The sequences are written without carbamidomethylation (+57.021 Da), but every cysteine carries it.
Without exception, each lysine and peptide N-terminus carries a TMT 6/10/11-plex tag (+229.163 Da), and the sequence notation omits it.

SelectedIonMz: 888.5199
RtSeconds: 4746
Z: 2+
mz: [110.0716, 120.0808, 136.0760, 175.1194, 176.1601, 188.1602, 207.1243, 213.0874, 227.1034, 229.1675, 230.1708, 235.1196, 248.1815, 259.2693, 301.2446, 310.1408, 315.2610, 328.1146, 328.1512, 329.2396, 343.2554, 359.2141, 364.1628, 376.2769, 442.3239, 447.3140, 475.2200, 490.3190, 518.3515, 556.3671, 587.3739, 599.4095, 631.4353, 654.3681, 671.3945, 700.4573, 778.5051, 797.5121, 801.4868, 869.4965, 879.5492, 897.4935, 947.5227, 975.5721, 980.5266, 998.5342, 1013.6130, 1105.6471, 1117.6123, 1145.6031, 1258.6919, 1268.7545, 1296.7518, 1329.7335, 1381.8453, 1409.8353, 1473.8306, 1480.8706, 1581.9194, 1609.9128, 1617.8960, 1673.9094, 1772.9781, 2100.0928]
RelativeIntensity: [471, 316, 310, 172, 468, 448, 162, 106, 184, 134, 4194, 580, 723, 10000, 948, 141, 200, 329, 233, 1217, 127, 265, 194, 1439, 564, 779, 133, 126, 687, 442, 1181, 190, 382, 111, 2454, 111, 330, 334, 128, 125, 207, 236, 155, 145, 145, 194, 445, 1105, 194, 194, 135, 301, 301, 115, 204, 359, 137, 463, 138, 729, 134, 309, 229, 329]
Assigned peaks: 120.08 is Imm-F | 230.17 is intact tag | 301.24 is a1 | 310.14 is int PET-H2O | 328.15 is int PET | 329.24 is b1 | 376.28 is y1 | 442.32 is b2 | 447.31 is y2 | 475.22 is int PETF | 518.35 is y3 | 556.37 is b3 | 631.44 is y4 | 654.37 is b4-NH3 | 671.39 is b4 | 778.51 is y5 | 869.50 is a6 | 879.55 is y6 | 897.49 is b6 | 980.53 is b7-H2O | 998.53 is b7 | 1105.65 is y8 | 1117.61 is a8 | 1145.60 is b8 | 1258.69 is b9 | 1329.73 is b10
Peptide: VLNDPETFLAAK
Probability correct: 99%
Other contenders: -
Elemental formula: C76[13C]8H136N16[15N]2O23 | Calculated mass: 1775.0235 Da | Error: +1.0 ppm | Matched intensity: 44% | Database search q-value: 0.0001 | From protein: Uncharacterized HTH-type transcriptional regulator YqaE (yqaE, P45902) | Location: 77-88 | Species: Bacillus subtilis

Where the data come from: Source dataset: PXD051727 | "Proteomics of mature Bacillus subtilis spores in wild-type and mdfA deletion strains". Taxon: Bacillus subtilis PY79. The sample: strain: PY79; material: mature spores; extract: high pH reversed-phase peptide fraction; fraction: 5. Proteolysis was carried out with trypsin. Recorded on Orbitrap Fusion.